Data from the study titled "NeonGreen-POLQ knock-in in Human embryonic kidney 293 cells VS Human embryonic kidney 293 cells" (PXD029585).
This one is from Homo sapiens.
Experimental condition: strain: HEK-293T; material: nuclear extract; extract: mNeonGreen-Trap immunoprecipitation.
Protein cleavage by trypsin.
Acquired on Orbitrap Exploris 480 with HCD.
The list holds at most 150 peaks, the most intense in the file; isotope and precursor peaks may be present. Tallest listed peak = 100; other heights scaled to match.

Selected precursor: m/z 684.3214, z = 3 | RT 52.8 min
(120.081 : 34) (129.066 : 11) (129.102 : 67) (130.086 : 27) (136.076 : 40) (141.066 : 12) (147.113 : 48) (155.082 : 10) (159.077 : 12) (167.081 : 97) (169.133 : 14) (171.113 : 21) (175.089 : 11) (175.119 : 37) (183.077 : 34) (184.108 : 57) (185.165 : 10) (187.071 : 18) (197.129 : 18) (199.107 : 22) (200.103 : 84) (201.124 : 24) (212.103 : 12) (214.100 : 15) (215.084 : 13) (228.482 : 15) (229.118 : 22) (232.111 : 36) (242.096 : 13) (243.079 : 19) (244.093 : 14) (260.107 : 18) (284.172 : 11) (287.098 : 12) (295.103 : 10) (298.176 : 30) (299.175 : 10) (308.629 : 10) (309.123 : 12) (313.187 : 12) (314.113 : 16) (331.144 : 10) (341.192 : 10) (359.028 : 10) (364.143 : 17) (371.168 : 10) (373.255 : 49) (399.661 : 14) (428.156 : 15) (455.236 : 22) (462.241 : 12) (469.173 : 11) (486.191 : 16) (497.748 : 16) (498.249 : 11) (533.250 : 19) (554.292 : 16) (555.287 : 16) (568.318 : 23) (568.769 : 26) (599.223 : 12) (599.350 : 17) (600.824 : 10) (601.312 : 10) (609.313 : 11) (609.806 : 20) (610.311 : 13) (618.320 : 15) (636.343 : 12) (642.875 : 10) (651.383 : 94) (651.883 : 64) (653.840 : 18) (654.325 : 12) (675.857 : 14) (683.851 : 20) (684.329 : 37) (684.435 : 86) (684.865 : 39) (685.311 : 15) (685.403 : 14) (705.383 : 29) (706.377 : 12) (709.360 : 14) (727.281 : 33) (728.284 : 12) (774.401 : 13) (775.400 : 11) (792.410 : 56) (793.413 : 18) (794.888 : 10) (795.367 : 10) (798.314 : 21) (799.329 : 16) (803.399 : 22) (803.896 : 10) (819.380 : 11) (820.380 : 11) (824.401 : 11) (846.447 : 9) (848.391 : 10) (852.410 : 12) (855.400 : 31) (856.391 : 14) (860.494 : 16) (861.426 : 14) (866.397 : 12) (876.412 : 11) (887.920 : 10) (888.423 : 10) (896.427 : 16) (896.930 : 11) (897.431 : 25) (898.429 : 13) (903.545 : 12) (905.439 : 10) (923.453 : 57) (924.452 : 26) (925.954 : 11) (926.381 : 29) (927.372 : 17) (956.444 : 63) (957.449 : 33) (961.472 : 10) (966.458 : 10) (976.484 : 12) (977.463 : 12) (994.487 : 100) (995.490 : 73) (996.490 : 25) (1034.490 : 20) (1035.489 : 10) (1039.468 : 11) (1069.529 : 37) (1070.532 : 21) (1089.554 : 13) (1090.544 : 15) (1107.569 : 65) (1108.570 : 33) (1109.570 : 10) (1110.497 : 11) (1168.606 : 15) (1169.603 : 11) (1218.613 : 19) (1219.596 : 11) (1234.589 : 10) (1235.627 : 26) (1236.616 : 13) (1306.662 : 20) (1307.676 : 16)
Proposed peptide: QMADGNQAQLAMSHLNGHK
Confidence in the match: very strong
Precursor error: -2.4 ppm
Explained intensity: 47%
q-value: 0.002
Organism: Homo sapiens
Precursor neutral mass: 2049.942 Da
Cleavage: one end was not made by the enzyme
Assigned peaks: y1-H2O at 129.102, y1-NH3 at 130.086, y1 at 147.113, internal-AD-CO at 159.077, internal-AD at 187.071, internal-QA at 200.103, a2 at 232.111, b2-H2O at 242.096, b2-NH3 at 243.079, internal-ADG at 244.093, b2 at 260.107, y2 at 284.172, internal-DGN at 287.098, internal-AQL at 313.187, b3-NH3 at 314.113, b3 at 331.144, y3 at 341.192, internal-GNQA at 371.168, b4-H2O at 428.156, y4 at 455.236, y9(2+) at 497.748, y9(2+) M+1 at 498.249, y10(2+) at 554.292, y5 at 568.318, b6-H2O at 599.223, y11-H2O(2+) at 609.313, y11-NH3(2+) at 609.806, y11-NH3(2+) M+1 at 610.311, y11(2+) at 618.320, y12(2+) at 653.840, y6 at 705.383, y13-NH3(2+) at 709.360, b7-H2O at 727.281, b7-H2O M+1 at 728.284, y7-H2O at 774.401, y7-H2O M+1 at 775.400, y7 at 792.410, y7 M+1 at 793.413, y15-NH3(2+) at 794.888, b8-H2O at 798.314, y15(2+) at 803.399, y15(2+) M+1 at 803.896, y16-NH3(2+) at 852.410, y17-NH3(2+) at 887.920, y17-NH3(2+) M+1 at 888.423, y17(2+) at 896.427, y17(2+) M+1 at 896.930, y8-H2O at 905.439, y8 at 923.453, y8 M+1 at 924.452, b9-H2O at 926.381, b9-NH3 at 927.372, y9-H2O at 976.484, y9-NH3 at 977.463, y9 at 994.487, y9 M+1 at 995.490, y9 M+2 at 996.490, b10-H2O at 1039.468, y10-H2O at 1089.554, y10-NH3 at 1090.544, y10 at 1107.569, y10 M+1 at 1108.570, y10 M+2 at 1109.570, b11-H2O at 1110.497, y11-NH3 at 1218.613, y11 at 1235.627, y12 at 1306.662, y12 M+1 at 1307.676